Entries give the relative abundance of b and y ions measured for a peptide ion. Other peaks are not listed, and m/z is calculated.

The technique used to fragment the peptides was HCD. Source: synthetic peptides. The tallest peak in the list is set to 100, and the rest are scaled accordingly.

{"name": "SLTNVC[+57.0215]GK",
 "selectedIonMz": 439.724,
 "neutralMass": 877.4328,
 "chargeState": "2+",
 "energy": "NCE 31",
 "peaks": [[147.113,9,"y1"],[201.123,30,"b2"],[204.134,11,"y2"],[302.171,2,"b3"],[339.666,2,"y6^2"],[364.165,34,"y3"],[463.233,21,"y4"],[577.276,21,"y5"],[678.324,100,"y6"],[791.408,1,"y7"]]}

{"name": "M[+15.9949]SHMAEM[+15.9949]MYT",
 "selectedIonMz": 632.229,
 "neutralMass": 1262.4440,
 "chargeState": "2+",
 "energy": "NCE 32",
 "peaks": [[120.066,16,"y1"],[283.129,31,"y2"],[352.131,8,"b6^2"],[372.134,11,"b3"],[425.648,78,"b7^2"],[503.174,19,"b4"],[574.211,17,"b5"],[703.254,46,"b6"],[850.289,100,"b7"],[981.330,61,"b8"]]}

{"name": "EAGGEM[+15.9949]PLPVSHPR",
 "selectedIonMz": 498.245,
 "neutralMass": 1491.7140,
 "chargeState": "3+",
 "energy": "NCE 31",
 "peaks": [[175.119,9,"y1"],[201.087,3,"b2"],[248.635,2,"y4^2"],[272.172,7,"y2"],[346.696,42,"y6^2"],[403.238,5,"y7^2"],[409.231,3,"y3"],[451.764,18,"y8^2"],[496.263,15,"y4"],[525.282,16,"y9^2"],[589.803,2,"y10^2"],[591.208,14,"b6"],[595.331,4,"y5"],[646.824,15,"y12^2"],[688.261,4,"b7"],[692.384,100,"y6"],[902.521,8,"y8"]]}

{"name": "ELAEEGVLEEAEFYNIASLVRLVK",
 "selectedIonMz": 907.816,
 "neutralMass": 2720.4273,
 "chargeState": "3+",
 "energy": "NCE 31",
 "peaks": [[147.113,15,"y1"],[243.134,100,"b2"],[246.181,7,"y2"],[314.171,34,"b3"],[359.265,5,"y3"],[443.214,24,"b4"],[515.366,24,"y4"],[572.256,12,"b5"],[614.435,19,"y5"],[629.278,9,"b6"],[638.393,4,"y11^2"],[711.927,5,"y12^2"],[727.519,12,"y6"],[728.346,14,"b7"],[776.448,6,"y13^2"],[811.967,24,"y14^2"],[814.551,46,"y7"],[876.488,31,"y15^2"],[885.588,89,"y8"],[941.009,44,"y16^2"],[997.552,68,"y17^2"],[998.672,17,"y9"],[1047.086,17,"y18^2"],[1075.596,52,"y19^2"],[1112.715,51,"y10"],[1140.118,32,"y20^2"],[1204.639,17,"y21^2"],[1240.158,24,"y22^2"],[1275.778,61,"y11"],[1422.847,44,"y12"],[1551.889,26,"y13"],[1622.927,23,"y14"],[1751.969,14,"y15"],[1881.012,9,"y16"],[1994.096,6,"y17"]]}

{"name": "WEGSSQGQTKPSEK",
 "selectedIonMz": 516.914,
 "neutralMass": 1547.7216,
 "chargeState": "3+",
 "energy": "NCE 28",
 "peaks": [[147.113,3,"y1"],[316.129,16,"b2"],[437.735,7,"y8^2"],[460.240,12,"y4"],[501.764,2,"y9^2"],[545.280,6,"y10^2"],[588.335,2,"y5"],[588.796,9,"y11^2"],[617.307,100,"y12^2"],[681.828,42,"y13^2"],[689.383,4,"y6"],[701.815,2,"b13^2"],[874.463,4,"y8"]]}